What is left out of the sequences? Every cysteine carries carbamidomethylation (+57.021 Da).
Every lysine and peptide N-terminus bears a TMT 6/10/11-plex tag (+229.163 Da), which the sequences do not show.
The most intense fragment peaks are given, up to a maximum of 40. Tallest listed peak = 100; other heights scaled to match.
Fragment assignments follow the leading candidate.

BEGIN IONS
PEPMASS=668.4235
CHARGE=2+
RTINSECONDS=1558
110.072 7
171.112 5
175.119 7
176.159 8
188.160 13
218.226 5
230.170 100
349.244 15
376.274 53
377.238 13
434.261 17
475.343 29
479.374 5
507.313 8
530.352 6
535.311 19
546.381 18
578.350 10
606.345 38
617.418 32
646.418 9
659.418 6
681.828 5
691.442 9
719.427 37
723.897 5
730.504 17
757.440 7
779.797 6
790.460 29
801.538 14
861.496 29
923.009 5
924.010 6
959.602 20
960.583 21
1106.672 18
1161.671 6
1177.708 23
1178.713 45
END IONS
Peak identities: 376.274 [y1], 475.343 [y2], 546.381 [y3], 617.418 [y4], 730.504 [y5], 801.538 [y6], 959.602 [y8], 377.238 [b1], 434.261 [b2], 535.311 [b3], 606.345 [b4], 719.427 [b5], 790.460 [b6], 861.496 [b7], 960.583 [b8], 349.244 [a1], 507.313 [a3], 578.350 [a4], 659.418 [p-H2O(2+)], 171.112 [internal AV], 230.170 [cleaved tag]
Best match: FGTAIAAVK
Certainty: 0.99
Explained intensity: 73% | Measured neutral mass: 1334.832 Da | Residues whose order the peaks leave open: none

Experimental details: In terms of species, the sample is from Gallus gallus. The sample: strain: specific-pathogen-free chicken; material: bursa of Fabricius; fraction: 5. Digested with trypsin. Measured on Q Exactive Plus (HCD).